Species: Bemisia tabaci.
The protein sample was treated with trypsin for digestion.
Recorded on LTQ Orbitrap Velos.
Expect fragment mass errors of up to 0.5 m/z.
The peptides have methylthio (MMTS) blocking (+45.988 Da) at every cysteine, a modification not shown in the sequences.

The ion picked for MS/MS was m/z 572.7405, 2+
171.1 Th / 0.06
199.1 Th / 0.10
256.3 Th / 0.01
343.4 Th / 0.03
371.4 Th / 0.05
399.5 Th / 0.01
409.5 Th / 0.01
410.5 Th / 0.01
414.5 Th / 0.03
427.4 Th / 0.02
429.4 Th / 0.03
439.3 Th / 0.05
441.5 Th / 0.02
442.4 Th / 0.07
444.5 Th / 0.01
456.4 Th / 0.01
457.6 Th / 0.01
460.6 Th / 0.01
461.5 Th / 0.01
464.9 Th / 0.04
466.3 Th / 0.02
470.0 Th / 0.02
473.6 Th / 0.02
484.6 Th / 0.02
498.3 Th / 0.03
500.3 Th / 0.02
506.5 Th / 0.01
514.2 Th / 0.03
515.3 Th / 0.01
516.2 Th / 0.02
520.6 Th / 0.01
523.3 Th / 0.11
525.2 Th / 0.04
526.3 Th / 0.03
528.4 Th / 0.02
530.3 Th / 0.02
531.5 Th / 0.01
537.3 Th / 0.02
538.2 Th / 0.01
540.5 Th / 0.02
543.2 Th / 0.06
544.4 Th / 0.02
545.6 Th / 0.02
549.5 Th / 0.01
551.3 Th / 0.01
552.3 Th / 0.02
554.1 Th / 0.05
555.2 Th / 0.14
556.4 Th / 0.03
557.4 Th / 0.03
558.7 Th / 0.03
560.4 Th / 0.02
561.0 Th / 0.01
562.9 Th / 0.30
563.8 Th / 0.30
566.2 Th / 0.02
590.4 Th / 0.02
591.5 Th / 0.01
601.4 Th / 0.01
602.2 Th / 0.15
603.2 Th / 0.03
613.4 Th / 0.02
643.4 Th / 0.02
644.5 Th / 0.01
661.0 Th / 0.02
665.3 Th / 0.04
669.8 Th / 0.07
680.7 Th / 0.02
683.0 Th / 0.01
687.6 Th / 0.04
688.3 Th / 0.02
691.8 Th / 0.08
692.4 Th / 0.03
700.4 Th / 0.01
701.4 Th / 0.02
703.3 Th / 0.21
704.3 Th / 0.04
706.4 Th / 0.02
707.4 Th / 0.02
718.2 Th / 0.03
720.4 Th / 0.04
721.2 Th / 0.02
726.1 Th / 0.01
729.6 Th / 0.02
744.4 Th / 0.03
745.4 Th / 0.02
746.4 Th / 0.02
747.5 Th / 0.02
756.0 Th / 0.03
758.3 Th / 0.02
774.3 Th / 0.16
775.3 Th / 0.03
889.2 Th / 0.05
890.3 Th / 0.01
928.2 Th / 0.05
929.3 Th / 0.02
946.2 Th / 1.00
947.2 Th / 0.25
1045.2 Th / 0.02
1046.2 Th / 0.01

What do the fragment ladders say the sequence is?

The neutral mass is 1143.466 Da for the 2+ precursor at m/z 572.7405.

Series: y; read from: C-terminus; start: water plus a proton (19.018):
y 439.3: +420.3 = residues left unassigned
y 602.2: +162.9 = Y
y 703.3: +101.1 = T
y 774.3: +71.0 = A
y 889.2: +114.9 = D
y 946.2: +57.0 = G
Gap between the last y ion and the whole peptide (MH+): 198.3 = a gap that fits P + T, or V + V (order open)

We read the b series from the N-terminus, starting from a proton (1.007):
b2 199.1: +198.1 = a gap that fits P + T, or V + V (order open)
b 442.4: +243.3 = a gap that fits D + K/Q, or E + N, or G + W, or R + S (order open)
b 543.2: +100.8 = T
b 706.4: +163.2 = Y
Going from the last b ion to the whole peptide (MH+ minus water): 420.1 = residues left unassigned

Partial sequence: [198.1]GDATY[420.3].

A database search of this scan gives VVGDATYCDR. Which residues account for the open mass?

198.1 Da is VV, whose residues add up to 198.137.
420.3 Da is C(+45.99)DR, whose residues add up to 420.125.
Total: 1143.469 Da calculated, 1143.466 Da from the precursor.

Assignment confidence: near certain, 99%
Peak annotations: a(2) at 171.1, b(2) at 199.1, y(3) at 439.3, b(5) at 442.4, y(9)^2 at 523.3, b(6)-18 at 525.2, b(6) at 543.2, p-18^2 at 563.8, y(4) at 602.2, y(4) iso1 at 603.2, y(5) at 703.3, y(5) iso1 at 704.3, b(7) at 706.4, y(6) at 774.3, y(6) iso1 at 775.3, y(7) at 889.2, y(7) iso1 at 890.3, y(8)-18 at 928.2, y(8)-18 iso1 at 929.3, y(8) at 946.2, y(8) iso1 at 947.2